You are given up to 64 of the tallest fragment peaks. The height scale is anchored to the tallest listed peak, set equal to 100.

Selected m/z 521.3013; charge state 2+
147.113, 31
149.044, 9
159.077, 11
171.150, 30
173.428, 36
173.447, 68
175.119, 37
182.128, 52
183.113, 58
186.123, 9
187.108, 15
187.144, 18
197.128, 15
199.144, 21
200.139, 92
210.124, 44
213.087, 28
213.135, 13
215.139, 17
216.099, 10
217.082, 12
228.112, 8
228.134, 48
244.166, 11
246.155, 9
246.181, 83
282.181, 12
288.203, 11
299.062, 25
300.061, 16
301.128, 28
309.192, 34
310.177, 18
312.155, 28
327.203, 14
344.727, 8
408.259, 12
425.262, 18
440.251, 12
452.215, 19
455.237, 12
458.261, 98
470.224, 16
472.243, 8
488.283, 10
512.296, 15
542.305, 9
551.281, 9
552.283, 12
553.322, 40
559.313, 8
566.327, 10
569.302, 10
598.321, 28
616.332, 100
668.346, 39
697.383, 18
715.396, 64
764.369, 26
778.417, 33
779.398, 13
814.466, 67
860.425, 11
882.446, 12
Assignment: QVVVGTPDVK, very strong, 99%
Modified residues: none; Molecular formula: C46H80N12O15; Calculated monoisotopic mass: 1040.5866 Da; Mass error: +1.4 ppm; Explained intensity: 54%; Bond coverage: 7 of 9
Peaks accounted for: y1 +K at 147.113, y2 +V at 246.181, y4 +PD at 458.261, y5 +T at 559.313, y6 +G at 616.332, y7 +V at 715.396, y8 +V at 814.466, b2 +QV at 228.134, b3 +V at 327.203, y4-18 at 440.251, y6-18 at 598.321, y7-18 at 697.383, b2-18 at 210.124, b3-18 at 309.192, b3-17 at 310.177, b4-18 at 408.259, b6-18 at 566.327, b8-17 at 779.398, a2 at 200.139, precursor-18^2+ at 512.296, internal-GT at 159.077, internal-VV-28 at 171.150, internal-VV at 199.144, internal-PD at 213.087, internal-PDV at 312.155

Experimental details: The sample material stems from Clostridioides difficile 630. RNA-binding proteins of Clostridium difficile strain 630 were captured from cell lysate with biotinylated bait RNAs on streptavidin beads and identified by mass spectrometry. Enzyme: trypsin. Acquired on Orbitrap Fusion with HCD.